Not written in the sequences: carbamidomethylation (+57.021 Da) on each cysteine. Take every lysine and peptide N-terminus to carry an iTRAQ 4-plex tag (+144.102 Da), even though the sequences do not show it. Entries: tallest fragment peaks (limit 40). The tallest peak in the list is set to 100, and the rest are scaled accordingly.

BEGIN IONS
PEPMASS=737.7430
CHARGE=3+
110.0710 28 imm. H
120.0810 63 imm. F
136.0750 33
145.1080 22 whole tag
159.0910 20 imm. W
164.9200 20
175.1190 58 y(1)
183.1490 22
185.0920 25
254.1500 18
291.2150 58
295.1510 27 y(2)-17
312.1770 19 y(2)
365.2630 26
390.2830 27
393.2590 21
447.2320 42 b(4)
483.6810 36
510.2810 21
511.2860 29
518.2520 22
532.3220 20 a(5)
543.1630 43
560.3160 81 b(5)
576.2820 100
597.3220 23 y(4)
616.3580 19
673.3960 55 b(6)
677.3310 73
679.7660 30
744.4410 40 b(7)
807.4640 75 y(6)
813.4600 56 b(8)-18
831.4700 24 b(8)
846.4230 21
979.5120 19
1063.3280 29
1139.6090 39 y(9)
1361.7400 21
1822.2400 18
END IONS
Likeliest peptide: TGGSILASLQGFQPLWVHR
Reliability: almost certain, 99%
Chemical formula: C99[13C]3H159N28[15N]O26
Calculated monoisotopic mass: 2210.2082 Da
Source protein: Actin-like protein 7A (Actl7a, Q9QY84)
Residues whose order the peaks leave open: T1-S4, L9-Q10, G11-Q13, P14-L15, W16-V17

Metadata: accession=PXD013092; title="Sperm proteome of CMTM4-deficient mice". Organism(s): Mus musculus. Conditions of this sample: material: sperm; itraq mix: Cmtm4 knockout and wild type. Digestion was done with trypsin. What were the spectra measured on? Q Exactive.